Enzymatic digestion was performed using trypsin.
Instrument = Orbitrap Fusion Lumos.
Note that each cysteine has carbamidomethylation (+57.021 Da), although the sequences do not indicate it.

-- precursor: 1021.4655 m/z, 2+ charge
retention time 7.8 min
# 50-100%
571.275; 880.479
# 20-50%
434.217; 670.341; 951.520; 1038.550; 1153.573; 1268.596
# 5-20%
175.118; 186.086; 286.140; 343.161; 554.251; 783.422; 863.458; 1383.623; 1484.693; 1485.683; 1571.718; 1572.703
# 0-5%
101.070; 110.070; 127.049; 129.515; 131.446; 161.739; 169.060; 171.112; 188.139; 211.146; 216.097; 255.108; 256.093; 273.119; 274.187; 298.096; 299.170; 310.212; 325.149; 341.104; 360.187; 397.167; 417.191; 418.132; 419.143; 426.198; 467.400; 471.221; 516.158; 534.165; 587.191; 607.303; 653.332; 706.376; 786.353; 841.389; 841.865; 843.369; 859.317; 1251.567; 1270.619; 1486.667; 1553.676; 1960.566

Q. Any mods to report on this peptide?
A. No, there is none to report.

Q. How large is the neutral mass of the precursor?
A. 2040.916 Da, obtained as 2 × (m/z − 1.00728).

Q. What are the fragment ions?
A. 101.070 (Imm-Q); 110.070 (Imm-H); 171.112 (int. IG); 175.118 (y1+); 186.086 (int. GQ); 211.146 (int. PL); 216.097 (int. QS); 255.108 (int. GQS-H2O); 273.119 (int. GQS); 274.187 (y2+); 286.140 (b3+); 298.096 (int. HC); 299.170 (int. IGQ); 310.212 (int. PLV); 325.149 (b4-H2O+); 343.161 (b4+); 397.167 (int. VHC); 417.191 (y3-NH3+); 419.143 (int. STDD); 434.217 (y3+); 471.221 (b5+); 554.251 (y4-NH3+); 571.275 (y4+); 607.303 (int. PLVHC); 670.341 (y5+); 783.422 (y6+); 786.353 (y14++); 841.389 (y15-H2O++); 841.865 (y15-NH3++); 863.458 (y7-NH3+); 880.479 (y7+); 951.520 (y8+); 1038.550 (y9+); 1153.573 (y10+); 1251.567 (y11-NH3+); 1268.596 (y11+); 1383.623 (y12+); 1484.693 (y13+); 1485.683 (y13+ 13C); 1553.676 (y14-H2O+); 1571.718 (y14+)

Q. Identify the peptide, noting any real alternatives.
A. GDIGQSTDDDSAPLVHCVR
Confidence in the match: 99%
Next best: none found

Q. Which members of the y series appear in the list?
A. y1, y2, y3, y4, y5, y6, y7, y8, y9, y10, y11, y12, y13 and y14.

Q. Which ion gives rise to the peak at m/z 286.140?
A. Peak m/z 286.140 -> b3+: the first 3 residues (GDI), charge 1+.